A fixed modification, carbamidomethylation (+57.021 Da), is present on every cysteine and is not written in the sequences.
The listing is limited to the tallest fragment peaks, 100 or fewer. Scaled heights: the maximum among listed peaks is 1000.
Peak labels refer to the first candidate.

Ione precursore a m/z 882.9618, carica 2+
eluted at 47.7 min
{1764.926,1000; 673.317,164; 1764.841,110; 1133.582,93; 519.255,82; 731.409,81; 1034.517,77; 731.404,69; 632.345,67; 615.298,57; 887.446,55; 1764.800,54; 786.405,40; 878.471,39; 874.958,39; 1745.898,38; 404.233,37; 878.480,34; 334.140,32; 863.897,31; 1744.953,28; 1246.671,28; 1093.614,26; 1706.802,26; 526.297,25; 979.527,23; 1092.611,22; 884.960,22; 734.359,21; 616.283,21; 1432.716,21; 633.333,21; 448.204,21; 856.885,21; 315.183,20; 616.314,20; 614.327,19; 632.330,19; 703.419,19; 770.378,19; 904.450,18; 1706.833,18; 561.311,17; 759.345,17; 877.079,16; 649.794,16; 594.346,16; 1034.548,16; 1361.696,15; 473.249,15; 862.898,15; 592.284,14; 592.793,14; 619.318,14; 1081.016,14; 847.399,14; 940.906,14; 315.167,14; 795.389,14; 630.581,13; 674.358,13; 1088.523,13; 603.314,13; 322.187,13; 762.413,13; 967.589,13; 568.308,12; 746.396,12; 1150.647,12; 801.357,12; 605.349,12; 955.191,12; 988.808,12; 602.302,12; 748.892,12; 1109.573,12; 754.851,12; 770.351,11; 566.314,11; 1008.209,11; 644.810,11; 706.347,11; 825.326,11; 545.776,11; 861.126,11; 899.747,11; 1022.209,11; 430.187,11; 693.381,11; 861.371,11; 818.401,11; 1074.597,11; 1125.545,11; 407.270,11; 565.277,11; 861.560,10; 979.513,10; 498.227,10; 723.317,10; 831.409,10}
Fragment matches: 315.17 [y3-H2O] | 315.18 [b3-H2O] | 334.14 [int. FAD] | 404.23 [b4] | 430.19 [y4-H2O] | 448.20 [y4] | 519.26 [b5] | 566.31 [b11-H2O++] | 614.33 [b6-H2O] | 632.35 [b6] | 673.32 [y7] | 703.42 [a7] | 731.41 [b7] | 786.41 [y8] | 878.48 [b8] | 887.45 [y9] | 979.53 [b9] | 1034.52 [y10] | 1074.60 [b10-H2O] | 1092.61 [b10] | 1093.61 [b10 13C] | 1133.58 [y11] | 1246.67 [b12] | 1361.70 [y13] | 1432.72 [y14] | 1764.93 [precursor]
Candidate: GKFADIVFTIGPADEGK (prob. 0.99)
Mass error: -0.2 ppm | Backbone bonds with an ion: 10 of 16 | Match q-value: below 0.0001 | Protein: Elongation factor G (fusA, A0A3M7LG00) | Location: 516-532 | Species: Chryseobacterium nematophagum | Stretches of unproven order: G1-F3, G11-P12, D14-K17

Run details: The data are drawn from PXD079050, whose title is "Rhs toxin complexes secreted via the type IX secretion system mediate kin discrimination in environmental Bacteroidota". The sample was taken from Chryseobacterium nematophagum. The sample: material: culture supernatant (secreted proteins); time: overnight culture; extract: TCA precipitation. Protease: trypsin. Instrument of acquisition: timsTOF HT.